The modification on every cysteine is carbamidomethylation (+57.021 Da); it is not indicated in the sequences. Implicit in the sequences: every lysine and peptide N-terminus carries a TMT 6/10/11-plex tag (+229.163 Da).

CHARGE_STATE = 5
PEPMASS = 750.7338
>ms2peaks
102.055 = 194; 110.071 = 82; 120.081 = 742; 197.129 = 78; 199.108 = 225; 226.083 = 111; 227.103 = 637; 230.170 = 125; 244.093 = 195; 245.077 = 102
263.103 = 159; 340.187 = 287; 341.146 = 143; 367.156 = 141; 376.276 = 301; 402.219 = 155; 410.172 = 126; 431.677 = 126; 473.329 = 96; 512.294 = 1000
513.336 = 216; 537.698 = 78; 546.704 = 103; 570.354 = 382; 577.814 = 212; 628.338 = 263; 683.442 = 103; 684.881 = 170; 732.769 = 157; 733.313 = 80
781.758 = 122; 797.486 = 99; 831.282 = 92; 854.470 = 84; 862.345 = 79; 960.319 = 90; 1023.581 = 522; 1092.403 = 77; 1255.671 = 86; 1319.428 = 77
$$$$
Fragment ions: 512.29 -> y7^2; 120.08 -> Imm-F; 227.10 -> internal PE; 1023.58 -> y7; 570.35 -> y3; 376.28 -> y1; 340.19 -> internal PEI; 628.34 -> y9^2; 199.11 -> internal PE-CO; 513.34 -> y2; 577.81 -> y8^2; 244.09 -> internal EN; 102.06 -> Imm-E; 684.88 -> y10^2; 263.10 -> internal FD; 402.22 -> b2; 341.15 -> internal PEN; 410.17 -> internal FFD; 230.17 -> tag ion; 226.08 -> internal EN-H2O; 683.44 -> y4; 245.08 -> internal DE; 797.49 -> y5; 831.28 -> b5; 960.32 -> b6; 1255.67 -> y9; 854.47 -> y13^2; 110.07 -> Imm-H; 862.35 -> b6-H3PO4; 1092.40 -> b8-H3PO4; 1319.43 -> b9
Hits:
1. GDM[Oxidation]S[Phospho]DEDDENEFFDAPEIITMPENLGHK (99%)
Molecular formula: C151[13C]8H240N35[15N]2O61PS2; Calculated mass: 3748.6204 Da; Matched intensity: 88%; Cleavages seen: 14 of 27; Protein match: Oxysterol-binding protein (Osbp, D4A9D8); Residues: 346-373

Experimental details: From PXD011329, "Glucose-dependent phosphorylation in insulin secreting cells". The sample was taken from Rattus norvegicus. RIPA lysis, TCEP reduction, iodoacetamide alkylation, methanol/chloroform precipitation, trypsin/LysC digestion, TMT10plex labelling and pooling, TiO2 phosphopeptide enrichment; nano RP-LC MS/MS on an LTQ Orbitrap Elite with C18 PepMap columns. Recorded for this sample: strain: INS-1E; material: cell lysate; medium: Krebs-Ringer bicarbonate HEPES buffer; extract: TiO2 phosphopeptide-enriched; multiplexed conditions: high glucose 16.7 mM and low glucose 2.5 mM at 5, 30 and 60 min. Peptides were generated by digestion with trypsin. MS instrument: LTQ Orbitrap Elite.